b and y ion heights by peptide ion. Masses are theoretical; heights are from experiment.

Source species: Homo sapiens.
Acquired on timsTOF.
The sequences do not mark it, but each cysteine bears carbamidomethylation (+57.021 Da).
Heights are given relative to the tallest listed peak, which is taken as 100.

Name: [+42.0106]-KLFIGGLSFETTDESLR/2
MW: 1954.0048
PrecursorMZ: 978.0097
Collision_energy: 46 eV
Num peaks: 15
375.235 69 y3
431.265 13 b3
504.278 38 y4
601.371 85 b5
619.305 13 y5
658.392 40 b6
720.352 49 y6
821.400 70 y7
950.443 28 y8
1097.511 25 y9
1184.543 100 y10
1297.627 7 y11
1354.649 60 y12
1411.670 56 y13
1671.822 14 y15

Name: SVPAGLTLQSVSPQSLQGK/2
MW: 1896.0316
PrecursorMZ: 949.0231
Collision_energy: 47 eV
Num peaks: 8
332.193 70 y3
445.277 80 y4
532.309 61 y5
626.351 69 b7
757.420 100 y7
844.452 30 y8
943.521 59 y9
1030.553 13 y10

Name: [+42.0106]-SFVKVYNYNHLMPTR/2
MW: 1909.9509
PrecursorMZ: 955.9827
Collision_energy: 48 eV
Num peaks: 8
373.219 98 y3
617.344 52 y5
754.403 32 y6
868.446 83 y7
1031.509 100 y8
1145.552 72 y9
1308.615 69 y10
1407.706 69 b11

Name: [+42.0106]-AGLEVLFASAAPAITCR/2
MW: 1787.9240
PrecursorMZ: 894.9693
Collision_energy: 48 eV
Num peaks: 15
284.160 100 b3
413.203 46 b4
436.197 51 y3
512.271 66 b5
549.281 15 y4
625.356 78 b6
717.371 37 y6
772.424 33 b7
788.408 62 y7
859.445 28 y8
946.477 34 y9
1017.515 14 y10
1072.567 22 b11
1164.583 25 y11
1277.667 21 y12

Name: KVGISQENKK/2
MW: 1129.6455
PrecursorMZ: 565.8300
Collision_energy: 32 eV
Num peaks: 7
389.251 81 y3
733.384 73 y6
742.409 100 b7
856.452 73 b8
903.489 87 y8
984.547 27 b9
1002.558 41 y9

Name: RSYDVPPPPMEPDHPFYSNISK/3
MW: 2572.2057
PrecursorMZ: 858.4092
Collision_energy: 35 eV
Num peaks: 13
359.680 61 b6^2+
456.732 53 b8^2+
522.231 56 b4
621.299 85 b5
652.817 60 y11^2+
718.352 64 b6
809.870 47 b14^2+
815.405 47 b7
858.396 100 b15^2+
858.436 35 y7
912.457 22 b8
931.930 40 b16^2+
955.488 21 y8

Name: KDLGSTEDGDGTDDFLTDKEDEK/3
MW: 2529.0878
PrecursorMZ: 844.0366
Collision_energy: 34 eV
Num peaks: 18
276.155 48 y2
357.213 26 b3
414.235 36 b4
432.701 77 y7^2+
489.243 98 y8^2+
520.225 80 y4
562.777 61 y9^2+
620.291 60 y10^2+
703.781 100 b14^2+
731.357 37 b7
763.347 14 y6
846.384 59 b8
864.395 61 y7
977.479 30 y8
1070.464 67 b20^2+
1127.977 61 b21^2+
1143.990 48 y21^2+
1192.498 68 b22^2+

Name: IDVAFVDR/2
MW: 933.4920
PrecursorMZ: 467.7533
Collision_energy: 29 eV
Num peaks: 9
229.118 14 b2
290.146 19 y2
328.187 12 b3
389.214 15 y3
536.283 25 y4
607.320 100 y5
706.388 35 y6
760.388 11 b7
821.415 57 y7

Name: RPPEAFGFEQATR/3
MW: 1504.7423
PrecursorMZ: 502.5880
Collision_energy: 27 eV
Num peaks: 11
404.701 56 y7^2+
475.262 49 y4
551.294 100 b5
604.305 81 y5
698.362 38 b6
751.373 51 y6
755.383 37 b7
808.395 14 y7
902.452 41 b8
955.463 31 y8
1031.495 14 b9

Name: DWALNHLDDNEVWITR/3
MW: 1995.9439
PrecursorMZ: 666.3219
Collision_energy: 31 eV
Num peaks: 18
276.167 59 y2
302.114 73 b2
389.251 30 y3
425.714 76 b7^2+
486.235 45 b4
575.330 25 y4
674.398 50 y5
699.344 50 y11^2+
711.818 34 b12^2+
756.365 51 y12^2+
803.441 13 y6
804.857 100 b13^2+
812.908 53 y13^2+
848.426 41 y14^2+
917.484 7 y7
1147.538 32 y9
1194.517 35 b10
1323.560 13 b11

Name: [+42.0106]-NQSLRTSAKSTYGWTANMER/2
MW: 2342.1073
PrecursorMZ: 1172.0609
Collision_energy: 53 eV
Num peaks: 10
435.202 49 y3
549.245 68 y4
620.282 83 y5
641.337 70 b5
721.330 100 y6
829.416 43 b7
907.409 45 y7
964.431 79 y8
1228.542 48 y10
1315.574 45 y11

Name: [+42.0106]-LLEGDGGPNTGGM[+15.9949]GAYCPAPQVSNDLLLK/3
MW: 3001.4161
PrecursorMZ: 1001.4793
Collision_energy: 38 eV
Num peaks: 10
486.365 10 y4
563.827 93 y10^2+
647.872 13 y12^2+
727.887 94 y13^2+
802.467 100 y7
809.419 95 y14^2+
901.535 58 y8
975.477 13 y18^2+
1126.647 38 y10
1294.737 10 y12

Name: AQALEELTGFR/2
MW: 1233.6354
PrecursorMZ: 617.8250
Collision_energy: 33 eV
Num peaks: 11
200.103 22 b2
271.140 42 b3
379.209 32 y3
480.257 24 y4
513.267 37 b5
593.341 45 y5
722.383 90 y6
851.426 77 y7
964.510 100 y8
1035.547 40 y9
1060.531 27 b10

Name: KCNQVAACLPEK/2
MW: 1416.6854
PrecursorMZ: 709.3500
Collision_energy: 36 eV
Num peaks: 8
373.208 100 y3
630.303 70 b5
701.340 89 b6
788.397 72 y7
887.466 51 y8
1045.492 89 b9
1129.567 40 y10
1289.598 84 y11